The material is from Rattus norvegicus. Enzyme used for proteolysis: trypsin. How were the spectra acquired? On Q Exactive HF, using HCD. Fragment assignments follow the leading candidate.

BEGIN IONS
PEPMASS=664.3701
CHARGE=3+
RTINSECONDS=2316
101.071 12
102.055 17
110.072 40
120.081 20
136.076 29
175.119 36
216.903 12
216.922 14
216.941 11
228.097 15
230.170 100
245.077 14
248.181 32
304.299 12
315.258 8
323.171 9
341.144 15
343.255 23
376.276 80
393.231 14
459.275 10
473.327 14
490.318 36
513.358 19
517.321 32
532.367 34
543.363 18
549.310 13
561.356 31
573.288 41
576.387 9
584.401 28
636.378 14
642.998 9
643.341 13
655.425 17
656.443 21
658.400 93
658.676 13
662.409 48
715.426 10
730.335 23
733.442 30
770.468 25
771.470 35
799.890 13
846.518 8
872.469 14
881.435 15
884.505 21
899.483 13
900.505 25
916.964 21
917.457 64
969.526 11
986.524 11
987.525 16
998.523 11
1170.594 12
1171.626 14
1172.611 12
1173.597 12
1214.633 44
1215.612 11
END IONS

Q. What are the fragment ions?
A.
intact tag: 230.170
b4: 658.400
y1: 376.276
y4: 662.409
y2: 490.318
y3: 561.356
y5: 733.442
b6: 884.505
b3: 543.363
imm E: 102.055
int(PEN): 341.144
b7: 998.523
y5-H2O: 715.426
y6: 846.518

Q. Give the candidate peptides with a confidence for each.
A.
1. [TMT6plex]-TLVDPENM[Oxidation]LATANK[TMT6plex] - 0.98

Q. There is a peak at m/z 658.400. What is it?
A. The ion b4 gives the peak at m/z 658.400; it corresponds to the first 4 residues (TLVD), charge 1+.